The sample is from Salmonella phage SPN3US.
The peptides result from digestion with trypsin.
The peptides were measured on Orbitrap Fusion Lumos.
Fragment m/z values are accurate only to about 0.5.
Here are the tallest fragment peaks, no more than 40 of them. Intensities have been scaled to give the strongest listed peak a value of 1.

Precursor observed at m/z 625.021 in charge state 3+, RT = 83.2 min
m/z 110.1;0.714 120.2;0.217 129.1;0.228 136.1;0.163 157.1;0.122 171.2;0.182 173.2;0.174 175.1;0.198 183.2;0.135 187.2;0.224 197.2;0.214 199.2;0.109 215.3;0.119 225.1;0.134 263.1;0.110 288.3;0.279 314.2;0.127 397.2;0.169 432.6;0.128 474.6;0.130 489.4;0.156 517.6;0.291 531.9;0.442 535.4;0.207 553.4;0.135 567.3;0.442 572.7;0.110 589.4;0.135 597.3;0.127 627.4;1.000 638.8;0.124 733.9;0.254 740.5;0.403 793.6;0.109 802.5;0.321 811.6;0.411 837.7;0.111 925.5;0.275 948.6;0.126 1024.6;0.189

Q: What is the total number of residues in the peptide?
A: Number of residues: 17.

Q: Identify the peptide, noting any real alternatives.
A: GVIHW[+3.9949]VSAAHALPIEIR
Est. probability: 90%

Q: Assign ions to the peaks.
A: 175.1 = y1, 288.3 = y2, 627.4 = y5, 314.2 = y5^2, 740.5 = y6, 811.6 = y7, 948.6 = y8, 589.4 = y11^2, 638.8 = y12^2, 733.9 = y13^2, 802.5 = y14^2, 535.4 = y14^3, 157.1 = b2, 597.3 = b5, 925.5 = b9, 531.9 = b10^2, 129.1 = a2, 567.3 = b11^2 or b16^3, 793.6 = b15^2 or y7-18, 110.1 = immonium H